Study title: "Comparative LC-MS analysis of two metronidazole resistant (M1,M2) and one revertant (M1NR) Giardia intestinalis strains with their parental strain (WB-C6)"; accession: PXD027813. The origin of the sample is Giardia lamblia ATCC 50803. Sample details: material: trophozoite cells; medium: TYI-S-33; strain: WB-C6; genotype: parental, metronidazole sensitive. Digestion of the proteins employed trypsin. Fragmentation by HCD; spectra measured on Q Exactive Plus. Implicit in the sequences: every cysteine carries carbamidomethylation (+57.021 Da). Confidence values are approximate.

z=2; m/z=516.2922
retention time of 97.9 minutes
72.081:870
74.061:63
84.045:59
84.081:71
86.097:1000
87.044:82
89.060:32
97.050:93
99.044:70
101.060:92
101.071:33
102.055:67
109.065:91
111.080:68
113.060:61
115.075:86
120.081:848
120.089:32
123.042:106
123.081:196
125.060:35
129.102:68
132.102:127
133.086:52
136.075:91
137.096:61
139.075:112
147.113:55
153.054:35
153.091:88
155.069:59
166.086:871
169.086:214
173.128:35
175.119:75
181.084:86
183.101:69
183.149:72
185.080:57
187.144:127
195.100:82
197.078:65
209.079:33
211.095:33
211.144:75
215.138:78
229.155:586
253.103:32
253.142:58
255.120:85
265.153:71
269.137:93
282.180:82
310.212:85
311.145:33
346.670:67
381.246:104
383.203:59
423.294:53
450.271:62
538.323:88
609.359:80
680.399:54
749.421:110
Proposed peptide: APIVLDASVF (almost certain)
Modifications: none | Molecular formula: C49H78N10O14 | Bonds covered: 6 of 9 | Protein's organism: Giardia intestinalis | Precursor neutral mass: 1030.570 Da | Stretches of unproven order: A1-I3, L5-D6
Matched peaks: {"166.086": "y1 +F", "265.153": "y2 +V", "282.180": "b3 +API", "381.246": "b4 +V", "609.359": "b6 +LD", "680.399": "b7 +A", "749.421": "b8-H2O", "183.149": "internal PI-CO", "211.144": "internal PI", "310.212": "internal PIV", "423.294": "internal PIVL", "538.323": "internal PIVLD", "72.081": "imm. V", "86.097": "imm. L/I", "120.081": "imm. F"}